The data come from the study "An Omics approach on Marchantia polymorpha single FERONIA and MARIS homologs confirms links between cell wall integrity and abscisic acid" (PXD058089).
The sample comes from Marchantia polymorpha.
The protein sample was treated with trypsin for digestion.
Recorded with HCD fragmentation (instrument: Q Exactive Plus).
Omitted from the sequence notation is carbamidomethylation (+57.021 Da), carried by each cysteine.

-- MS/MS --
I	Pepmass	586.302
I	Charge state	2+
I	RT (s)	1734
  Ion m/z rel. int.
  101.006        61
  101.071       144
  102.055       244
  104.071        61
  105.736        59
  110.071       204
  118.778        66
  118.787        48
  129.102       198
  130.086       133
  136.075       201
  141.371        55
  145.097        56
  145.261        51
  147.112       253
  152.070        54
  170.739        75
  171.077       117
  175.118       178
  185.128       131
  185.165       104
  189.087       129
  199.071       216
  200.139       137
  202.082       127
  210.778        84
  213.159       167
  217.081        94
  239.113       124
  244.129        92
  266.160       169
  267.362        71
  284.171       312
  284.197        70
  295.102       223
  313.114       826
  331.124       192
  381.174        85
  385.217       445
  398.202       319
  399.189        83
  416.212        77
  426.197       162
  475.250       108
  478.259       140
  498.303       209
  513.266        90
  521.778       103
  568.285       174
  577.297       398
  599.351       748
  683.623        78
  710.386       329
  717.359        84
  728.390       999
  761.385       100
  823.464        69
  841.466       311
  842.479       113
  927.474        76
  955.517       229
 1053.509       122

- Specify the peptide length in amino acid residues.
  Number of residues: 10.

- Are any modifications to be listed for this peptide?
  Modifications to report: none.

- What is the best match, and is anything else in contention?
  1. ESNLETITHK	near certain

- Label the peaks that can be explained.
  m/z 147.11: y1
m/z 284.17: y2
m/z 385.22: y3
m/z 498.30: y4
m/z 599.35: y5
m/z 728.39: y6
m/z 955.52: y8
m/z 478.26: y8^2+
m/z 521.78: y9^2+
m/z 217.08: b2
m/z 331.12: b3
m/z 129.10: y1-18
m/z 130.09: y1-17
m/z 266.16: y2-18
m/z 710.39: y6-18
m/z 823.46: y7-18
m/z 513.27: y9-17^2+
m/z 199.07: b2-18
m/z 313.11: b3-18
m/z 426.20: b4-18
m/z 102.06: a1
m/z 189.09: a2
m/z 577.30: precursor-18^2+
m/z 202.08: internal SN
m/z 239.11: internal TH
m/z 110.07: imm H